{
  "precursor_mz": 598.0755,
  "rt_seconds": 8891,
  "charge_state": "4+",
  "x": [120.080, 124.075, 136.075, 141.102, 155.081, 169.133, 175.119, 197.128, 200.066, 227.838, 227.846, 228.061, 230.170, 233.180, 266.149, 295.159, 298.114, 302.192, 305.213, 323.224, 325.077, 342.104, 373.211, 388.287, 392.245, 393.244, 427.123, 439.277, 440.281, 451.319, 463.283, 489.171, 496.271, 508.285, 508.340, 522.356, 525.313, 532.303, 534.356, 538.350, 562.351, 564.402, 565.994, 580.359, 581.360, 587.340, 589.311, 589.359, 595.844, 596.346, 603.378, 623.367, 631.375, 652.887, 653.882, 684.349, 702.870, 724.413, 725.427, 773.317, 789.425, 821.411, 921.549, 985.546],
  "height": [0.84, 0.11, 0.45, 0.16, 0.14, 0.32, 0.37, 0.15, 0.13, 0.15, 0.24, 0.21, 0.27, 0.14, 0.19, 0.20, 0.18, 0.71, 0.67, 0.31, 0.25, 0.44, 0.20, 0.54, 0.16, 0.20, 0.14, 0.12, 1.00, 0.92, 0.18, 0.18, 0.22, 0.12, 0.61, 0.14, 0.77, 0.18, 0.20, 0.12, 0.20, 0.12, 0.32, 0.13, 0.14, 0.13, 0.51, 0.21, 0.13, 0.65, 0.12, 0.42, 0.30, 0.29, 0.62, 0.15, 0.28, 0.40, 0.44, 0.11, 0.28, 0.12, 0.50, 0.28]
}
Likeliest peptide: [TMTpro]-SAS[Phospho]VNK[TMTpro]EPVSLPGIM[Oxidation]R (99%)
Formula: C88[13C]14H176N23[15N]4O33PS; Protein's organism: Homo sapiens; Measured neutral mass: 2388.273 Da
Fragment ions:
| m/z | ion |
|---|---|
| 175.119 | y1 |
| 295.159 | y5^2 |
| 305.213 | intact tag |
| 392.245 | b1 |
| 463.283 | b2 |
| 525.313 | y5-64 |
| 532.303 | b3-98 |
| 587.340 | y13^3 |
| 589.311 | y5 |
| 589.359 | b6-98^2 |
| 631.375 | b4-98 |
| 653.882 | b7-98^2 |
| 702.870 | b7^2 |
| 725.427 | y7-64 |
| 789.425 | y7 |
| 921.549 | y9-64 |
| 985.546 | y9 |

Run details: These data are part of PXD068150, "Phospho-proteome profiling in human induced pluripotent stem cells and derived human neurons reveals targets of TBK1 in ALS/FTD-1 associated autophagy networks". The sample was obtained from Homo sapiens. Conditions of this sample: method: TMTpro 18-plex, Orbitrap HCD MS2. Protease for the digest: trypsin. How were the ions fragmented? By HCD.